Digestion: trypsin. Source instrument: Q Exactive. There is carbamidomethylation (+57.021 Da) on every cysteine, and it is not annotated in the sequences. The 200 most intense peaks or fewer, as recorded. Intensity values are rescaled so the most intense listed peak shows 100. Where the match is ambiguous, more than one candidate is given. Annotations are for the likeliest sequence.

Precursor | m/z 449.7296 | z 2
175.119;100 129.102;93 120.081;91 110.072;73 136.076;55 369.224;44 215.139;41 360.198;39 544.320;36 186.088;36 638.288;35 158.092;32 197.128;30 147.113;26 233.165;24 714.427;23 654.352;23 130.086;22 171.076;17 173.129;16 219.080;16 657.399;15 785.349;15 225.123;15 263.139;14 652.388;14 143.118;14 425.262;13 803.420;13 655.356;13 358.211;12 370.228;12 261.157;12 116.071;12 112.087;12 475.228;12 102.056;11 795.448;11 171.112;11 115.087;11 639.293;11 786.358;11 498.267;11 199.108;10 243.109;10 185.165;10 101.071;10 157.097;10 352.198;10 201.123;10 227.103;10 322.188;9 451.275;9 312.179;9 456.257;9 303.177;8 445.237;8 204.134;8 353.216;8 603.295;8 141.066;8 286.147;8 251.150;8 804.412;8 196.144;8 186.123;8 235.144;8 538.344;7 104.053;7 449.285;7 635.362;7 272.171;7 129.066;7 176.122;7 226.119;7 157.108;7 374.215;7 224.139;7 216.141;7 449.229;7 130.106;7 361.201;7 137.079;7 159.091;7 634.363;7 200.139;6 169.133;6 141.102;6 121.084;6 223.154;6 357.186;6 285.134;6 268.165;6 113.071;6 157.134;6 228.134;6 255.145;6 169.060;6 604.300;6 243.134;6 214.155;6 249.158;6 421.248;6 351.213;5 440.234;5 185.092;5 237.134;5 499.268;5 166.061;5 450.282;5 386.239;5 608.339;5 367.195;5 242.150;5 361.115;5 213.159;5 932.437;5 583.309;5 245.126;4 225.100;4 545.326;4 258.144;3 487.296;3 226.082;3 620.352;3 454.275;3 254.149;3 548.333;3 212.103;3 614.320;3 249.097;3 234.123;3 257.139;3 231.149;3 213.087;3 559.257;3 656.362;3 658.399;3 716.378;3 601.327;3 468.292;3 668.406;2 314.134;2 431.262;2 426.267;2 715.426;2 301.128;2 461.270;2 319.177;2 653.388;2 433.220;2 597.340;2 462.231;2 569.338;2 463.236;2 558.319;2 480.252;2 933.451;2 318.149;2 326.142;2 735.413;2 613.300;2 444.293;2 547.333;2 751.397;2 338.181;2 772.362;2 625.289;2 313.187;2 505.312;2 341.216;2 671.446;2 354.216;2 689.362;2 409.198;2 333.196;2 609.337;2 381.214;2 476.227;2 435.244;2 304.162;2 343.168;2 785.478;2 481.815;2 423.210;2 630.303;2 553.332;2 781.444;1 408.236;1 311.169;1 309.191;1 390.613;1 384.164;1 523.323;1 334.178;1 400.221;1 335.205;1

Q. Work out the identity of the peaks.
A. 175.119 y1 +R | 303.177 y2 +Q | 360.198 y3 +G | 475.228 y4 +D | 638.288 y5 +Y | 785.349 y6 +F | 261.157 b2 +IF | 157.108 y1-H2O | 158.092 y1-NH3 | 286.147 y2-NH3 | 343.168 y3-NH3 | 233.165 a2 | 101.071 immonium Q | 112.087 immonium R-NH3 | 120.081 immonium F | 136.076 immonium Y | 121.084 immonium F isotope | 137.079 immonium Y isotope | 176.122 y1 isotope | 361.201 y3 isotope | 476.227 y4 isotope | 639.293 y5 isotope | 786.358 y6 isotope

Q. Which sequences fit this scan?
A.
- IFYDGQR (prob. 0.90)

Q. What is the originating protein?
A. Ubiquitin-protein ligase Sel1/Ubx2 (NCU10789, Q7SHP6), residues 340 to 346.

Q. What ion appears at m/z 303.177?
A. The ion y2 gives the peak at m/z 303.177; it corresponds to the last 2 residues (QR), charge 1+.

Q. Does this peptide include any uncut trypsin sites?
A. None present.

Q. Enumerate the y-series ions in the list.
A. y1, y2, y3, y4, y5 and y6.